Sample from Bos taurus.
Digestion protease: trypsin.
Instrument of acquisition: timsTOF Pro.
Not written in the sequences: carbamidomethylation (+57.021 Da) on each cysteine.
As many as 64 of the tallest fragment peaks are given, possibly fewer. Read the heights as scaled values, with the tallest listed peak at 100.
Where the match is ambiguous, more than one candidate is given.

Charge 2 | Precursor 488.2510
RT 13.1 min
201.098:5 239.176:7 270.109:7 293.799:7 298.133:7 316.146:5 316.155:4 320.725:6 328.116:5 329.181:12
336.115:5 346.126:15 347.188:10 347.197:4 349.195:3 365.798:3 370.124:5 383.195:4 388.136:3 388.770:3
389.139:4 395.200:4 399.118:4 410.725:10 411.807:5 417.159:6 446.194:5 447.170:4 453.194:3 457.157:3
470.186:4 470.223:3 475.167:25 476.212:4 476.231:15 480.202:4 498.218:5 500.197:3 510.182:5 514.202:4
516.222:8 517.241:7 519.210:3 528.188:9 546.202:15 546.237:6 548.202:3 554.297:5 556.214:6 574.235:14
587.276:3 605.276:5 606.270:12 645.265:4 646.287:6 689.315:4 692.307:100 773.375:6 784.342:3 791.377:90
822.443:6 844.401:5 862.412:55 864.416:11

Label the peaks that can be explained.
* 692.31 = y6+
* 791.38 = y7+
* 862.41 = y8+
* 475.17 = int. SEEE
* 476.23 = y4+
* 346.13 = int. SEE
* 329.18 = y3-H2O+
* 370.12 = int. EEE-H2O
* 844.40 = y8-H2O+
* 605.28 = y5+
* 388.14 = int. EEE

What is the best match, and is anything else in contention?
LAVSEEEAK [confident]

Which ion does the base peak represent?
You are looking at y6+ at m/z 692.307, which corresponds to the last 6 residues (SEEEAK), charge 1+.

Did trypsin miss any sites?
None.

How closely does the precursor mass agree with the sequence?
Since the calculated m/z is 488.2533, the error works out to -4.7 ppm.

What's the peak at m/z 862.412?
m/z 862.412 represents y8+, namely the last 8 residues (AVSEEEAK), charge 1+.